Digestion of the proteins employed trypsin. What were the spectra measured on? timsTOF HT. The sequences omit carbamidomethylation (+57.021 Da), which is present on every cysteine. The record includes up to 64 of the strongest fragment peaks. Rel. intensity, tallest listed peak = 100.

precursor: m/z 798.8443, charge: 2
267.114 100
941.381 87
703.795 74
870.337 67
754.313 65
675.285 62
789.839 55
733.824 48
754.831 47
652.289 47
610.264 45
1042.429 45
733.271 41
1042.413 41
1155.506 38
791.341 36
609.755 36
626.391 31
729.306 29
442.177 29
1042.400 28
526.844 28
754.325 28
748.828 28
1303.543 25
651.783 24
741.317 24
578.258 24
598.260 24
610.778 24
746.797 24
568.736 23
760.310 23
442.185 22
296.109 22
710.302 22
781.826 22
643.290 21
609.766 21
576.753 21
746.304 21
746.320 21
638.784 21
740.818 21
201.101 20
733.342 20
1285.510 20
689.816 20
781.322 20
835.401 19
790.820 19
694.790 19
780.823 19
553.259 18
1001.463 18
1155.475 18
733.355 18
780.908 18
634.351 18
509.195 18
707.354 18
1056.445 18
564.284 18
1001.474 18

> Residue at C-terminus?
It is alanine (A).

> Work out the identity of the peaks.
y7+: 733.271
y8+: 870.337
y9+: 941.381
y10+: 1042.413
y11+: 1155.506
y11++: 578.258
y12++: 651.783
b3+: 442.177
b8+: 1001.463
b10++: 609.766
b11++: 675.285
b12++: 703.795
b13++: 754.313
b12-H2O++: 694.790
a2+: 267.114
p-H2O++: 789.839

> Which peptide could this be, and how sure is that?
MYFLTAHHCGMGTA, confident

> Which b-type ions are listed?
b3, b8, b10, b11, b12 and b13.